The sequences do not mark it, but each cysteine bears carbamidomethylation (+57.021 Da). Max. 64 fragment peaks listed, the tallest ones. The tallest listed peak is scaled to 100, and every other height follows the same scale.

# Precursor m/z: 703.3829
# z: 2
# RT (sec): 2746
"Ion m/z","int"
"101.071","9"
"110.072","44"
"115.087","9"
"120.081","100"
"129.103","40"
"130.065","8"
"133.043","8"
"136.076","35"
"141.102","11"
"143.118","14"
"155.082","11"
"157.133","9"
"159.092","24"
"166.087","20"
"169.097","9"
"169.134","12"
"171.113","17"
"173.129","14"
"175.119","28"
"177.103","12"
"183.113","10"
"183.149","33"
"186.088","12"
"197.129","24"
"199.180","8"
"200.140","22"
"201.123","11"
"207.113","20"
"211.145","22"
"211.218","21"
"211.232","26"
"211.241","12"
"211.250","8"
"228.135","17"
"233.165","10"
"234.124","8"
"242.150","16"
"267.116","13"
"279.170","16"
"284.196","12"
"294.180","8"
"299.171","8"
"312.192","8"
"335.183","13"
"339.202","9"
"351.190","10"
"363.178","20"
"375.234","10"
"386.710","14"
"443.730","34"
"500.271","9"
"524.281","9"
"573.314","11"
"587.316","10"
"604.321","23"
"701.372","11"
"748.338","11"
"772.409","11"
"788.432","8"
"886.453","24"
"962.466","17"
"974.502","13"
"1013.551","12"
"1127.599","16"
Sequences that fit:
- AGLPAGHPLGAANLF [99%]
Molecular formula: C65H100N18O17
Cleavages seen: 7 of 14
Observed mass: 1404.751 Da
Annotated peaks: 101.071 -> a2+ | 110.072 -> immonium H | 120.081 -> immonium F | 166.087 -> y1+ | 242.150 -> b3+ | 279.170 -> y2+ | 299.171 -> internal ANL | 339.202 -> b4+ | 351.190 -> b8++ | 363.178 -> internal PAGH | 524.281 -> internal PLGAAN | 573.314 -> internal PAGHPL | 604.321 -> b7+ | 701.372 -> b8+ | 1013.551 -> b12+ | 1127.599 -> b13+

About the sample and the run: The sample was prepared from Macrostomum lignano. Recorded for this sample: strain: DV1. Proteolysis: trypsin. Fragmentation by HCD; spectra measured on Q Exactive.